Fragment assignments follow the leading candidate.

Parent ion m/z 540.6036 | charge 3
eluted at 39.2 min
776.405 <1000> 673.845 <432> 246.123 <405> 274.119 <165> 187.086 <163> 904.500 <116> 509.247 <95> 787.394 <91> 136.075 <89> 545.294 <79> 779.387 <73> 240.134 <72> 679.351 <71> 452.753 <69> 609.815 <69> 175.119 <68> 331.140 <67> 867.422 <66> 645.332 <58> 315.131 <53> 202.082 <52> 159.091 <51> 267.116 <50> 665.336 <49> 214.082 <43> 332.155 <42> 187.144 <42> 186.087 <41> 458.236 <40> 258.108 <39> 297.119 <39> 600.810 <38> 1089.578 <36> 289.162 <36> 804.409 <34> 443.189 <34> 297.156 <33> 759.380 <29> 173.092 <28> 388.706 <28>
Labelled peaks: 175.119 y(1) | 289.162 y(3) | 509.247 y(5) | 679.351 y(7) | 776.405 y(8) | 388.706 y(8)(2+) | 904.500 y(9) | 452.753 y(9)(2+) | 1089.578 y(11) | 545.294 y(11)(2+) | 609.815 y(12)(2+) | 645.332 y(13)(2+) | 673.845 y(14)(2+) | 274.119 b(2) | 331.140 b(3) | 759.380 y(8)-17 | 600.810 y(12)-18(2+) | 665.336 y(14)-17(2+) | 246.123 a(2) | 186.087 GQ internal | 258.108 GAE internal | 297.119 EGQ-18 internal | 315.131 EGQ internal | 136.075 immonium Y | 159.091 immonium W
First choice: SWGAEGQKPGLGYGGR (prob. 99%)
Molecular formula: C71H106N22O22
Calculated monoisotopic mass: 1618.7852 Da
Cleavages seen: 10 of 15
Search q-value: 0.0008
Protein's organism: Zalophus californianus
Neutral mass: 1618.789 Da
Termini: one end was not made by the enzyme
Residues whose order the peaks leave open: S1-W2, G6-Q7, G10-L11, G12-Y13

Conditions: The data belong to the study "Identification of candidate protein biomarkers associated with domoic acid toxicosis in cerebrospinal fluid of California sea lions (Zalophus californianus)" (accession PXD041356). Origin (species): Zalophus californianus. Sample conditions: material: cerebrospinal fluid; setting: stranded animals in rehabilitation, collected post-mortem. The protease used was trypsin. The peptides were measured on Orbitrap Fusion Lumos.